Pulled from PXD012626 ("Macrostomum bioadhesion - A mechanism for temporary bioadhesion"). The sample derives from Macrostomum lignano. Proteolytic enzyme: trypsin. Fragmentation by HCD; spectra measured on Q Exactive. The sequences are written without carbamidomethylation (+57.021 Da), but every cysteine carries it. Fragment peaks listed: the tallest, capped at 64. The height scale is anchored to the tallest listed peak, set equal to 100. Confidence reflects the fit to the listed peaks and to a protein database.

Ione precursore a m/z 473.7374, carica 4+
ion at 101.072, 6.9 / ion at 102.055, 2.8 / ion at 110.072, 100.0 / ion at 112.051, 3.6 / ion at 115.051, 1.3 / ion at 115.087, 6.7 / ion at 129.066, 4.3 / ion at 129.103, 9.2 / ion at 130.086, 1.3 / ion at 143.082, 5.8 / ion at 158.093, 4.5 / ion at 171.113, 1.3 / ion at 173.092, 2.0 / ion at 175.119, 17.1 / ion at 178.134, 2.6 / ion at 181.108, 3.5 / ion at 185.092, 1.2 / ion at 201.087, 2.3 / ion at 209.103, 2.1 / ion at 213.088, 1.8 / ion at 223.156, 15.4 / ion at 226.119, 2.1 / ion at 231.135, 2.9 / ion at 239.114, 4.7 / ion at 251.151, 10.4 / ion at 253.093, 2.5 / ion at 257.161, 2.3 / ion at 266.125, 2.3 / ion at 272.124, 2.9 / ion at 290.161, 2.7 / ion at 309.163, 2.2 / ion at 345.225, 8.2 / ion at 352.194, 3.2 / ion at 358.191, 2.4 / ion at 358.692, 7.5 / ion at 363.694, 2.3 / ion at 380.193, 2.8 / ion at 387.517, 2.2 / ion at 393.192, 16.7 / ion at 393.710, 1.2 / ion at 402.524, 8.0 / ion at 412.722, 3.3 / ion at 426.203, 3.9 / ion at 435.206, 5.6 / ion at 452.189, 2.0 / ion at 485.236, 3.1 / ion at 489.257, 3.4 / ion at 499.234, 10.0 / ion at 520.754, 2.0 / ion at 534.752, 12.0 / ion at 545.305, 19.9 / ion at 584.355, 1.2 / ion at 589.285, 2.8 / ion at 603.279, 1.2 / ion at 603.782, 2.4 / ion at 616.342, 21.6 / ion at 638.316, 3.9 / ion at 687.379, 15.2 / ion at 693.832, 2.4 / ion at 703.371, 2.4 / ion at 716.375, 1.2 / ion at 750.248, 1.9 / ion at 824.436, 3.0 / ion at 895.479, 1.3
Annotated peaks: 110.072 imm H; 616.342 y(6); 545.305 y(5); 175.119 y(1); 223.156 a(2); 687.379 y(7); 534.752 b(9)(2+); 251.151 b(2); 499.234 b(8)(2+); 345.225 y(3); 402.524 b(10)(3+); 101.072 imm Q; 115.087 internal AA-CO; 143.082 internal AA; 435.206 b(7)(2+); 239.114 internal TH; 158.093 y(1)-NH3; 638.316 y(12)(2+); 426.203 b(11)(3+); 181.108 internal AH-CO; 489.257 b(4); 412.722 y(8)(2+); 352.194 b(3); 824.436 y(8); 272.124 internal AAE; 102.055 imm E; 380.193 y(11)(3+); 253.093 internal HD; 693.832 y(13)-NH3(2+); 201.087 internal AE; 266.125 internal HQ; 257.161 y(2)-NH3; 309.163 b(5)(2+); 209.103 internal AH; 452.189 internal HDQA; 173.092 internal AE-CO; 171.113 internal AV; 895.479 y(9); 603.279 b(10)(2+)
What it could be:
1. HITHQHDQAHAAAEAVR - 99%
Molecular formula: C79H122N30O25 | Calculated mass: 1890.9197 Da | Precursor error: +0.4 ppm | Share of listed intensity explained: 80% | Cleavages seen: 13 of 16 | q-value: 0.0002